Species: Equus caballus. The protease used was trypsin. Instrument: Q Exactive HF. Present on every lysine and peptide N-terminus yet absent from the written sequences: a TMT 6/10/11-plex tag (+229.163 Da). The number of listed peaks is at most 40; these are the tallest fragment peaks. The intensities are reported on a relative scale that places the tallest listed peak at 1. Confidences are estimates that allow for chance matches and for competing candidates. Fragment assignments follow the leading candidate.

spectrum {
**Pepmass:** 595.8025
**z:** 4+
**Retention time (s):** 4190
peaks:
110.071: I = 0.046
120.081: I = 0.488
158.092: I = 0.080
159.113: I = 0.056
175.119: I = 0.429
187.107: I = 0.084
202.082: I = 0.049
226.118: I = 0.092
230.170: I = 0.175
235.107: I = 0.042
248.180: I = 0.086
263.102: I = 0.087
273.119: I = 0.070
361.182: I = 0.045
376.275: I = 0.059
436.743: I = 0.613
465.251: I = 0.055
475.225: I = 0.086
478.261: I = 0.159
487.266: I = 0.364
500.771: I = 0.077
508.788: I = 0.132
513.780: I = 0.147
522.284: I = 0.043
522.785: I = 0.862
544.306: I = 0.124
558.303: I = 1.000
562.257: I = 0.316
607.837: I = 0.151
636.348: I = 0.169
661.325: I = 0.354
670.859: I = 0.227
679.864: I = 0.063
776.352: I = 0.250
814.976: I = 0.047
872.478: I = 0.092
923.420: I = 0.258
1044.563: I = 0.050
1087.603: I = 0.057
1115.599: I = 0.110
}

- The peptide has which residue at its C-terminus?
  Arginine, i.e. R.

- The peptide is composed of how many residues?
  22 residues in total.

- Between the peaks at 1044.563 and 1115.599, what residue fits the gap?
  They sit 71.036 apart, and that matches alanine (A) (residue mass 71.037).

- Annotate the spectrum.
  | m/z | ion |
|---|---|
| 175.12 | y1 +R |
| 361.18 | y3 +AD |
| 475.23 | y4 +N |
| 562.26 | y5 +S |
| 661.33 | y6 +V |
| 776.35 | y7 +D |
| 923.42 | y8 +F |
| 872.48 | b7 |
| 436.74 | b7++ |
| 487.27 | b8++ +T |
| 1044.56 | b9 +A |
| 522.79 | b9++ |
| 1115.60 | b10 +A |
| 558.30 | b10++ |
| 607.84 | b11++ +V |
| 636.35 | b12++ +G |
| 679.86 | b13++ +S |
| 158.09 | y1-NH3 |
| 273.12 | y2-NH3 |
| 478.26 | b8-H2O++ |
| 513.78 | b9-H2O++ |
| 670.86 | b13-H2O++ |
| 1087.60 | a10 |
| 159.11 | int SV-CO |
| 187.11 | int SV |
| 202.08 | int SN |
| 235.11 | int FD-CO |
| 263.10 | int FD |
| 120.08 | immonium F |
| 230.17 | cleaved tag |

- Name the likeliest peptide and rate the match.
  RGTGGVDTAAVGSVFDVSNADR
Match probability: 99%

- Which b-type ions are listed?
  b7, b8, b9, b10, b11, b12 and b13.

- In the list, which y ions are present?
  y1, y3, y4, y5, y6, y7 and y8.

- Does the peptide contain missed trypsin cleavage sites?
  Yes: after R1 (1 in all).